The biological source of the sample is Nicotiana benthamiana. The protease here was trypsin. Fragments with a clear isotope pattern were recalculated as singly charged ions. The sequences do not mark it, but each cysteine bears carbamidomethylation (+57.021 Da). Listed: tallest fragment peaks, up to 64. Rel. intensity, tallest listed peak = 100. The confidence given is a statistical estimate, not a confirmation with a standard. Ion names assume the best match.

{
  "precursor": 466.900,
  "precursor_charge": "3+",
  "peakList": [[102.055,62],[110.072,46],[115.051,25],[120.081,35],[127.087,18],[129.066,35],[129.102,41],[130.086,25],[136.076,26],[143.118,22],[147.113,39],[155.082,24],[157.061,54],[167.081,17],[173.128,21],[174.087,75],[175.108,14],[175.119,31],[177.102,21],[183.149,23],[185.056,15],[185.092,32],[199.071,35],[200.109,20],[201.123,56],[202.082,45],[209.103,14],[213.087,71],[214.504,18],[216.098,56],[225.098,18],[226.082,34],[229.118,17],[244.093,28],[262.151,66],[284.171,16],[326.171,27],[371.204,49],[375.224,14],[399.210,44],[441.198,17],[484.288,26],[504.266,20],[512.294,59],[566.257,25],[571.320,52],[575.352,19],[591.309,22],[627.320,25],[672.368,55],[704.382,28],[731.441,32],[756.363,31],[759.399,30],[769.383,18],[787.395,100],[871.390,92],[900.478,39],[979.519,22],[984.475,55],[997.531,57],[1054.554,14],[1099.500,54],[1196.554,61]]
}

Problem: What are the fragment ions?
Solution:
y(1): 147.113
y(2): 284.171
y(3): 371.204
y(4): 484.288
y(5): 571.320
y(6): 672.368
y(7): 787.395
y(8): 900.478
y(9): 997.531
y(10): 1054.554
b(2): 244.093
y(1)-18: 129.102
y(1)-17: 130.086
y(3)-18^2: 177.102
y(7)-18: 769.383
y(9)-18: 979.519
b(2)-18: 226.082
a(2): 216.098
internal PLD: 326.171
imm. E: 102.055
imm. H: 110.072

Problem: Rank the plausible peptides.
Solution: NETGPLDTSISHK
Match probability: 0.99